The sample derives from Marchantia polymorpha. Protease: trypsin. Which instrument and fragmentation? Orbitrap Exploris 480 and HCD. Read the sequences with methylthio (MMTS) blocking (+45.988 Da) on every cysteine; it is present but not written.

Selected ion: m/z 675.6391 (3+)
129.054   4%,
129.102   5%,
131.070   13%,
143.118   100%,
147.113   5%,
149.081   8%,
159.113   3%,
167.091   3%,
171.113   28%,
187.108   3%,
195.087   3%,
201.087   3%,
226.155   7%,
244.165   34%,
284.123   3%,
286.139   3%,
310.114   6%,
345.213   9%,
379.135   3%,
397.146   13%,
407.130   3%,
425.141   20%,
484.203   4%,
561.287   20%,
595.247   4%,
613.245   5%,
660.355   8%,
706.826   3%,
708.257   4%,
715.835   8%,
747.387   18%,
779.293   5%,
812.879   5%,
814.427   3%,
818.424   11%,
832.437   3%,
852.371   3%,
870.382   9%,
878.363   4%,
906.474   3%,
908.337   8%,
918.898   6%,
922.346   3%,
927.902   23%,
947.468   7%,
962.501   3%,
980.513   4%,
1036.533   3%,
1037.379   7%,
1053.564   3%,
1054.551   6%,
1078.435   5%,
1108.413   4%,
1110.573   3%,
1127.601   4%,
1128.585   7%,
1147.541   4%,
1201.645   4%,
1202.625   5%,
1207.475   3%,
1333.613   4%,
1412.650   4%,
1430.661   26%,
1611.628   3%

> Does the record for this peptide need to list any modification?
Yes, as follows: deamidation on N4.

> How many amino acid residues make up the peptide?
Residues: 20.

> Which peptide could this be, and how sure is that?
1. AVDN[Deamidated]GHPGEAEEASVSETPK (prob. 0.99)

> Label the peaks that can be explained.
mz,ion
147.113,y1
244.165,y2
345.213,y3
561.287,y5
660.355,y6
747.387,y7
818.424,y8
947.468,y9
1147.541,y11
1333.613,y13
1430.661,y14
715.835,y14(2+)
812.879,y16(2+)
870.382,y17(2+)
927.902,y18(2+)
171.113,b2
286.139,b3
595.247,b6
878.363,b9
1078.435,b11
1207.475,b12
129.102,y1-H2O
226.155,y2-H2O
1412.650,y14-H2O
706.826,y14-H2O(2+)
918.898,y18-H2O(2+)
143.118,a2
159.113,int(SV-CO)
167.091,int(GH-CO)
187.108,int(SV)
195.087,int(GH)
201.087,int(EA)
284.123,int(PGE)
310.114,int(N[Deamidated]GH)
425.141,int(DN[Deamidated]GH)
484.203,int(PGEAE)
613.245,int(PGEAEE)

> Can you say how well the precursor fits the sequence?
The deviation from the calculated m/z of 675.6396 is -0.8 ppm.

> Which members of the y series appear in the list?
y1, y2, y3, y5, y6, y7, y8, y9, y11, y13, y14, y16, y17 and y18.